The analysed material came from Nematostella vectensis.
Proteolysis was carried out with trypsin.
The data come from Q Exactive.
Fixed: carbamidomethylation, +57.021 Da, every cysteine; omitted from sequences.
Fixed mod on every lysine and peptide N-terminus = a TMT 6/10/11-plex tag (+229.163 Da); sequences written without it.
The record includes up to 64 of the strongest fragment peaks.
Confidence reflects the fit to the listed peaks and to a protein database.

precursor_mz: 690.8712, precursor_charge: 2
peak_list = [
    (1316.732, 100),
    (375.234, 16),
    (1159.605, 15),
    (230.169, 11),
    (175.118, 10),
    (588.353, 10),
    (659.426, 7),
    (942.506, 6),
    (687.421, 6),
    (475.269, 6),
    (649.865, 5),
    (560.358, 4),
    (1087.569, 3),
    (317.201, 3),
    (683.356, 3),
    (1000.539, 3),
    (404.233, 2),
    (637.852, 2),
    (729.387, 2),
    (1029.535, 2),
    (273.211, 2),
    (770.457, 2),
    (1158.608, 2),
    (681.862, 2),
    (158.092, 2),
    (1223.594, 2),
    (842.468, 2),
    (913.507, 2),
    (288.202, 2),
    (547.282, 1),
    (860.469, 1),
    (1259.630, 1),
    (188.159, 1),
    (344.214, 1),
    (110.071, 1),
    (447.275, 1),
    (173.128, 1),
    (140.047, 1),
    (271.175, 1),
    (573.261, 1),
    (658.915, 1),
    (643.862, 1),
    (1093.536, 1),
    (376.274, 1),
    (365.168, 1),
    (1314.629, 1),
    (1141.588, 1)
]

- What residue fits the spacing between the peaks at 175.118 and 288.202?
  Between the peaks lies a gap of 113.084, matching leucine or isoleucine (L/I), for which the residue mass is 113.084.

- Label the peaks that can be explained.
  175.12 [y1 +R], 288.20 [y2 +I], 375.23 [y3 +S], 547.28 [y5 +GD], 317.20 [b1 +S], 404.23 [b2 +S], 475.27 [b3 +A], 588.35 [b4 +I], 687.42 [b5 +V], 1093.54 [b9], 158.09 [y1-17], 271.18 [y2-17], 729.39 [y7-64], 842.47 [y8-64], 913.51 [y9-64], 1000.54 [y10-64], 770.46 [b6-64], 942.51 [b8-64], 1029.54 [b9-64], 447.28 [a3], 560.36 [a4], 659.43 [a5], 681.86 [p-18(2+)], 230.17 [tag ion]

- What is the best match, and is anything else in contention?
  SSAIVM[+15.9949]GDSIR [secure]

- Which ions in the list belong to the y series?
  y1, y2, y3 and y5.

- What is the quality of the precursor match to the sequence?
  Calculation gives m/z 690.8714, hence an error of -0.2 ppm.

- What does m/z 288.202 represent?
  The annotation at m/z 288.202 is y2, which stands for the last 2 residues (IR), charge 1+.

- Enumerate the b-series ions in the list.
  b1, b2, b3, b4, b5 and b9.